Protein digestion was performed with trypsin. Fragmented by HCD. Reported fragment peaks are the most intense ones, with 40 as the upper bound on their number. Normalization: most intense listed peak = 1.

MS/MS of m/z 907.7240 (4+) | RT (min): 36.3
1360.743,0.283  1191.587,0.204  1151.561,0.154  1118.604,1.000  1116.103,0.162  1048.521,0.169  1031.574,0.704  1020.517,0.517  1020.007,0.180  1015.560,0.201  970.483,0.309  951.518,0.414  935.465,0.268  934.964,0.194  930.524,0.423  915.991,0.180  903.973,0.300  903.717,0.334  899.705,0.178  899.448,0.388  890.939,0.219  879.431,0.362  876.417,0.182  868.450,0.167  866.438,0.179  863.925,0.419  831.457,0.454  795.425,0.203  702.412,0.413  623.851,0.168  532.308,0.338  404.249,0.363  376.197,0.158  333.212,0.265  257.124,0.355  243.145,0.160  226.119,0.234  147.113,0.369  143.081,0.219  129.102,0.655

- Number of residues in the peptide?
  The peptide has 37 residues.

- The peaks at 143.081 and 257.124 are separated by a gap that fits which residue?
  Peak-to-peak difference 114.043; matches asparagine (N), residue mass 114.043.

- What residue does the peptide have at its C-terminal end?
  K = lysine.

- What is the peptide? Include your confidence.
  AANFENHSGKLGATAEKAAAVGTANKSTVEGIQASVK
Conf.: 0.99

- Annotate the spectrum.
  y11 1118.60; y10 1031.57; y1-H2O 129.10; y8 831.46; y9 930.52; b17++ 863.93; y20++ 951.52; y7 702.41; b18++ 899.45; y1 147.11; y4 404.25; b3 257.12; y5 532.31; b20++ 970.48; y13 1360.74; b19++ iso1 935.47; y3 333.21; b2 143.08; b18-NH3++ 890.94; b25++ 1191.59; y16++ 795.43; y21++ 1015.56; b19++ 934.96; b21++ 1020.01; y19++ 915.99; b27+++ 866.44; b22++ 1048.52; y12++ 623.85; int. NK 243.15; b11-H2O 1151.56

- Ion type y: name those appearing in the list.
  y1, y3, y4, y5, y7, y8, y9, y10, y11, y12, y13, y16, y19, y20 and y21.

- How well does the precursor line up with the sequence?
  Since the calculated m/z is 907.7236, the error works out to +0.5 ppm.

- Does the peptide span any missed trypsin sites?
  Missed sites: 3, after K10, K17 and K26.